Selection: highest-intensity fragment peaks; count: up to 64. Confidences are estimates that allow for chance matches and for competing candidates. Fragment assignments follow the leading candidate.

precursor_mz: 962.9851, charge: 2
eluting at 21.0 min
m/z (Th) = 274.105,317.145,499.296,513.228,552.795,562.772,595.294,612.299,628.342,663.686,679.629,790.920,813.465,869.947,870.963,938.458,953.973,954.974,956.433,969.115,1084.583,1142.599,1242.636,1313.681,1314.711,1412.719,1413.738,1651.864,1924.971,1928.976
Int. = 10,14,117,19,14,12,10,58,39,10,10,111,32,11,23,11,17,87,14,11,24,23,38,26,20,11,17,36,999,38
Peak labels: 274.105 -> b3; 499.296 -> y4; 513.228 -> b6; 612.299 -> b7; 628.342 -> y5; 790.920 -> y15++; 813.465 -> y6; 869.947 -> y17++; 953.973 -> parent-H2O++; 956.433 -> b11; 1084.583 -> y9; 1242.636 -> y11; 1313.681 -> y12; 1651.864 -> y16; 1924.971 -> parent
Hits: {"GESAPAVATGDGVK[Carbamidomethyl]EPLNR": "moderate"}
Neutral mass: 1923.956 Da

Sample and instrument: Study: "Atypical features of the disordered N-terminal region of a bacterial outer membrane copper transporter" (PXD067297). Origin (species): Caulobacter vibrioides NA1000. Sample details: strain: NA1000; medium: PYE. The proteins were cleaved with trypsin. Mass spectrometer: timsTOF Pro.